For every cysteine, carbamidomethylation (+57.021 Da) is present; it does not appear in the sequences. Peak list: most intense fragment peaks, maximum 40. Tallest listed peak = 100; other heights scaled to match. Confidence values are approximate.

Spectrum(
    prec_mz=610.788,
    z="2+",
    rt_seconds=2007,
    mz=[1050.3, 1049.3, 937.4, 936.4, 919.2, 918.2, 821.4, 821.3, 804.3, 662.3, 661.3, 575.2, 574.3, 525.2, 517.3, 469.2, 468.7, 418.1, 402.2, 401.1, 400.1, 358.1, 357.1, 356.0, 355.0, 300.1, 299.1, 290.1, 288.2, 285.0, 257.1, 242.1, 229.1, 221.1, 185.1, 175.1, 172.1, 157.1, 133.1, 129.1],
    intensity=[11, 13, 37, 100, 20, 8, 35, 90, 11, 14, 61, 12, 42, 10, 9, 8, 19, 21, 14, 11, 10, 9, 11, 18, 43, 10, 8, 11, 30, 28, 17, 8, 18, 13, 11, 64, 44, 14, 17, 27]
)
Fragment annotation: 175.1 [y1 +R]; 290.1 [y2 +D]; 418.1 [y3 +K]; 517.3 [y4 +V]; 574.3 [y5 +G]; 288.2 [y5^2]; 661.3 [y6 +S]; 821.3 [y7 +C]; 936.4 [y8 +D]; 468.7 [y8^2]; 1049.3 [y9 +L]; 525.2 [y9^2]; 172.1 [b2 +[+43.0058]-GA]; 285.0 [b3 +L]; 400.1 [b4 +D]; 157.1 [y1-18]; 401.1 [y3-17]; 804.3 [y7-17]; 919.2 [y8-17]; 257.1 [a3]; 575.2 [y5+i]; 662.3 [y6+i]; 937.4 [y8+i]; 1050.3 [y9+i]
ID: [+43.0058]-GALDCSGVKDR, 0.85
Modified residues: carbamylation on the N-terminus; Formula: C47H81N17O19S; Explained intensity: 73%; Cleavages seen: 9 of 10; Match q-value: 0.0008; Protein match: Small ribosomal subunit protein uS12 (rpsL, P0A7S5); Position in protein: 100-110; Observed mass: 1219.561 Da

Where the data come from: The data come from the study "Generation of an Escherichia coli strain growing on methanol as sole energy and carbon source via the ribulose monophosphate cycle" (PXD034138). Organism: Escherichia coli. The study compares the proteome of an ancestral methanol-dependent Escherichia coli strain (BW25113 ΔfrmA ΔtpiA expressing mdh, hps and phi) grown on methanol plus pyruvate with that of an evolved synthetic methylotroph grown on methanol alone. Five biological replicate cultures per strain were harvested at mid-exponential phase and analysed by label-free proteomics. Conditions of this sample: material: cells. Digestion enzyme: trypsin. Which instrument? Orbitrap Fusion Lumos. Expect fragment mass errors of up to 0.5 m/z.